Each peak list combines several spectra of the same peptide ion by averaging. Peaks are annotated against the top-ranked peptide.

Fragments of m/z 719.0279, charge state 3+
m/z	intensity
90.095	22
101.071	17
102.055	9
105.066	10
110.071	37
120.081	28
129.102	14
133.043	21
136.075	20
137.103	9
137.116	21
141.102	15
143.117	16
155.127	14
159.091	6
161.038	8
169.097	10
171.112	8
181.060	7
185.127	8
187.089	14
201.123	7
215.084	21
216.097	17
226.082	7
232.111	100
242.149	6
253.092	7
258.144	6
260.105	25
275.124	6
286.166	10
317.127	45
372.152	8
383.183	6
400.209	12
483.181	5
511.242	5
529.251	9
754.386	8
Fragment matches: 101.07 is a1 | 102.06 is imm E | 110.07 is imm H | 137.12 is y1-H2O | 155.13 is y1 | 226.08 is b2-NH3 | 286.17 is y2 | 372.15 is b3 | 383.18 is y3-NH3 | 400.21 is y3 | 483.18 is b4-NH3 | 511.24 is y4-H2O | 529.25 is y4
Proposed sequence: QNEQLVHHDIIDAIENMK(+8)
Certainty: 0.90
Modifications: a heavy SILAC label on K18
Chemical formula: C85[13C]6H147N25[15N]2O31S
Intensity explained: 26%
Cleavages seen: 5 of 17
From protein: ATP-dependent 6-phosphofructokinase isozyme 1 (pfkA, P0A796)
Residues whose order the peaks leave open: Q1-E3, Q4-I14

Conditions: The sample was taken from Escherichia coli. Peptides were fragmented with HCD.